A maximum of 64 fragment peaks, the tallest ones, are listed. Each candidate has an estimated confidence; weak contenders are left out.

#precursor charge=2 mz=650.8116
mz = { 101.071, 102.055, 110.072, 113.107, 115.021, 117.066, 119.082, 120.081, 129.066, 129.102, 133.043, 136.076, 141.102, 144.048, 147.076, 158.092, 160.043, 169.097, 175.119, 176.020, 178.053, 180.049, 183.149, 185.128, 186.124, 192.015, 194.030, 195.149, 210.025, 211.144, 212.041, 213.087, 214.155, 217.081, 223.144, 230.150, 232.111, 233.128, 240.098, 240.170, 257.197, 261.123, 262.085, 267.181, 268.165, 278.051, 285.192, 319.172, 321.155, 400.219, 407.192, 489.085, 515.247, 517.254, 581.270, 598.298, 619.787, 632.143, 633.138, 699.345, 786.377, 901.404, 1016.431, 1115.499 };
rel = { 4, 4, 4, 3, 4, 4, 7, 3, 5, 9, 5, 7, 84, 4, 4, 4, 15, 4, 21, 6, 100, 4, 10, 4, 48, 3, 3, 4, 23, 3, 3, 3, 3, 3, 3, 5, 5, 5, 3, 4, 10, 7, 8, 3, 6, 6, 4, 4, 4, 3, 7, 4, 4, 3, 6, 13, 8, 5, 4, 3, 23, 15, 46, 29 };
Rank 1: [+57.0215]-KVDDSTPYYR, tentative; K[+57.0215]VDDSTPYYR, doubtful
The fragments leave the site open.
Ions assigned for the leading candidate:
186.124 → b_1
1016.431 → y_8
1115.499 → y_9
786.377 → y_6
175.119 → y_1
901.404 → y_7
598.298 → y_4
257.197 → a_2
136.076 → imm. Y
268.165 → b_2-NH3
581.270 → y_4-NH3
285.192 → b_2
321.155 → y_2-NH3
158.092 → y_1-NH3
515.247 → b_4
699.345 → y_5
267.181 → b_2-H2O
400.219 → b_3

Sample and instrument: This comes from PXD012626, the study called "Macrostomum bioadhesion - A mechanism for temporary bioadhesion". Sample organism: Macrostomum lignano. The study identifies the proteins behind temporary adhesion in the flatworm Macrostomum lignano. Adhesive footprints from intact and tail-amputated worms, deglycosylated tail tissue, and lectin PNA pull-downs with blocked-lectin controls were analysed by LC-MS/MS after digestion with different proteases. The sample: strain: DV1; material: adhesive footprints. Cleaved with trypsin. Instrument: Q Exactive (fragmentation by HCD).